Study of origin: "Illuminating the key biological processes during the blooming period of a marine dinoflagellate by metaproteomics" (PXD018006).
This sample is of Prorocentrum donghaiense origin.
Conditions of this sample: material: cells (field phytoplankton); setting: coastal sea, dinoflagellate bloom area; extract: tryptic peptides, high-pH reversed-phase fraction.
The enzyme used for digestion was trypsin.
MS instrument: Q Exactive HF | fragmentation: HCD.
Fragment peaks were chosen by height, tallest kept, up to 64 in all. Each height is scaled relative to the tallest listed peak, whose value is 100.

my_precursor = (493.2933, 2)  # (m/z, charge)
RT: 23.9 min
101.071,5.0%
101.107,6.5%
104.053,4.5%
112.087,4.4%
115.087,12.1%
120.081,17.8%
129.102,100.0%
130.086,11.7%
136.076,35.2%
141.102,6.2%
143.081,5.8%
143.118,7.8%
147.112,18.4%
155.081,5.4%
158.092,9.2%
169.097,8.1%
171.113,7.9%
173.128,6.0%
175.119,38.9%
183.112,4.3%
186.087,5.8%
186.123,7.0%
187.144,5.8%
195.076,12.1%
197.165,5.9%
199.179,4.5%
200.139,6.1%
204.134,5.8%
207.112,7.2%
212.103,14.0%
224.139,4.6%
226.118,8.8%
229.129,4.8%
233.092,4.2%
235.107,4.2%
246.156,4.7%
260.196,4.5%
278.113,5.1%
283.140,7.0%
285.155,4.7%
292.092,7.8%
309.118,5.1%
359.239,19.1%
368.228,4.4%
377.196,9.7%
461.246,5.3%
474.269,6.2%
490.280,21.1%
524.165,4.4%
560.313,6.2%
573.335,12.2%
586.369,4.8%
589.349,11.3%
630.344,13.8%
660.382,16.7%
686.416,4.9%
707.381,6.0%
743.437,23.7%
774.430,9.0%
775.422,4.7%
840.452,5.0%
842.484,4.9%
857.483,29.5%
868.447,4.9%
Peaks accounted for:
175.119  y1
359.239  y3
474.269  y4
573.335  y5
686.416  y6
743.437  y7
857.483  y8
158.092  y1-NH3
840.452  y8-NH3
226.118  b2-NH3
283.140  b3-NH3
101.107  a1
285.155  internal-NGL
112.087  imm. R-NH3
Possible sequences:
#1 KNGLVDALR [98%]
Modifications: none
Chemical formula: C42H76N14O13
Cleavages seen: 7 of 8
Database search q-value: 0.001
Stretches of unproven order: A7-L8